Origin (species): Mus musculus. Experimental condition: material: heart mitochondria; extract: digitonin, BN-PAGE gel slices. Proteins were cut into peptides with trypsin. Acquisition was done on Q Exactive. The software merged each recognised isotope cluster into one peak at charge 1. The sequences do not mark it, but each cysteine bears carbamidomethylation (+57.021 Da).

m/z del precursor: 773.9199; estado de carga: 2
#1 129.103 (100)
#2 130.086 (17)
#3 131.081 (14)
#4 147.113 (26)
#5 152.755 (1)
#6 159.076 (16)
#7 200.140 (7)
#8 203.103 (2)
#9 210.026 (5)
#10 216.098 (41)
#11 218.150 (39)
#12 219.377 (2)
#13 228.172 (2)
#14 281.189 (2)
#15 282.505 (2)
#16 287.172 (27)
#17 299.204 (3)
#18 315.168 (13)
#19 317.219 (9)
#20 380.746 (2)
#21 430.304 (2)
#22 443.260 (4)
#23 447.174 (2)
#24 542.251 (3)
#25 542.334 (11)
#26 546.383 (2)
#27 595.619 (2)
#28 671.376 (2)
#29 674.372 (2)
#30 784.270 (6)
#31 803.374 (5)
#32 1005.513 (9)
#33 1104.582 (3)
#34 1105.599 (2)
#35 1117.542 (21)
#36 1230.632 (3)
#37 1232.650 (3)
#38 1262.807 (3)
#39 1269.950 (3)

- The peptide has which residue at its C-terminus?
  K, lysine.

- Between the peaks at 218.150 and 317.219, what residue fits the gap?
  The gap is 99.069, which matches valine (V), residue mass 99.068.

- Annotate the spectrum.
  129.103 = y1-H2O, 130.086 = y1-NH3, 131.081 = a2, 147.113 = y1, 159.076 = b2, 200.140 = y2-H2O, 203.103 = internal TT, 216.098 = b3, 218.150 = y2, 228.172 = internal VK, 287.172 = a4, 315.168 = b4, 317.219 = y3, 430.304 = y4, 443.260 = b5, 447.174 = internal TTED, 542.334 = b6, 671.376 = b7, 674.372 = y6, 1005.513 = y9, 1104.582 = y10, 1117.542 = b11, 1230.632 = b12

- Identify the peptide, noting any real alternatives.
  1. SAGVKVETTEDLVAK (almost certain)

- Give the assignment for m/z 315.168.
  The annotation at m/z 315.168 is b4, which stands for the first 4 residues (SAGV), charge 1+.

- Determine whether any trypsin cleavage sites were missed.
  1; cleavage was missed after K5.

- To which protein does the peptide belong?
  Electron transfer flavoprotein subunit beta (Etfb, Q9DCW4), residues 234 to 248.